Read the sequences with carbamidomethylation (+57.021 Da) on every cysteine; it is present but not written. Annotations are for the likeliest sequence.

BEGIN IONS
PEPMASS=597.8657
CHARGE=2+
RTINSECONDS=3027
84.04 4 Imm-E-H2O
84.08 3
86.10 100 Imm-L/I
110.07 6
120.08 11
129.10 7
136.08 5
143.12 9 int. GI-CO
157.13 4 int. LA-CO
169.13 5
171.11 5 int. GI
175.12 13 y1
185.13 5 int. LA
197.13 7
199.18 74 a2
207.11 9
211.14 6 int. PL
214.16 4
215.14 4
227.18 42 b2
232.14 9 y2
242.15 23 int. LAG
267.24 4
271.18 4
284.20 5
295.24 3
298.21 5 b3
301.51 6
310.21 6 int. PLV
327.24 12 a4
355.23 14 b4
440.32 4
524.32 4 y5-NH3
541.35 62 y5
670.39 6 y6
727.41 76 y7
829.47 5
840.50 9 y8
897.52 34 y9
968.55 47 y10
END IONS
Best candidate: LLAGIGEPLVGR
Conf.: 99%
Modified residues: none; Chemical formula: C54H95N15O15; Explained intensity: 86%; Backbone bonds with an ion: 8 of 11; From protein: Adenylyltransferase/sulfurtransferase MoeZ (moeZ, A0ABY6IB72); Residues: 221-232; Species: Streptomyces peucetius; Residues whose order the peaks leave open: P8-V10

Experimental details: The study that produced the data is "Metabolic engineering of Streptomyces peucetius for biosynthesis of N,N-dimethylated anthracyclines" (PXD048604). Derived from Streptomyces peucetius subsp. caesius. Peptides were generated by digestion with trypsin. Run on Q Exactive HF, fragmented with HCD.